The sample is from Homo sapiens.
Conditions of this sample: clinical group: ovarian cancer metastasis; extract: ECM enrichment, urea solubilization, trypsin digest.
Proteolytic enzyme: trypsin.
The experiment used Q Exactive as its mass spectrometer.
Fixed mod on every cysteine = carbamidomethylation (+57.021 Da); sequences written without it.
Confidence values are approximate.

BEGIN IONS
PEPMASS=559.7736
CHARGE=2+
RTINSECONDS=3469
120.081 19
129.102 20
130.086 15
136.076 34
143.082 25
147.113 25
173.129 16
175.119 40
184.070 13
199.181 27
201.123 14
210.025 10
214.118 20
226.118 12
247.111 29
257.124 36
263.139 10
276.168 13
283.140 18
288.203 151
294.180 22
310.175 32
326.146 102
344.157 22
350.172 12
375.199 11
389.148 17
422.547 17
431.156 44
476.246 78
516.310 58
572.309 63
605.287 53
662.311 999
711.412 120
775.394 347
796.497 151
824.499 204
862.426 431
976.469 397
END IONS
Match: [Carbamyl]-VNSLGETAER
Estimated confidence: 0.85
Modified residues: carbamylation on the N-terminus
Intensity explained: 69%
Bonds covered: 8 of 9
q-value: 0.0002
Measured neutral mass: 1117.533 Da
Order not fixed by the main ion series: A8-E9
Peak annotations: 143.082 -> b1+, 173.129 -> internal SL-CO, 175.119 -> y1+, 201.123 -> internal SL, 257.124 -> b2+, 326.146 -> b3-H2O+, 344.157 -> b3+, 375.199 -> y3+, 476.246 -> y4+, 605.287 -> y5+, 662.311 -> y6+, 775.394 -> y7+, 862.426 -> y8+, 976.469 -> y9+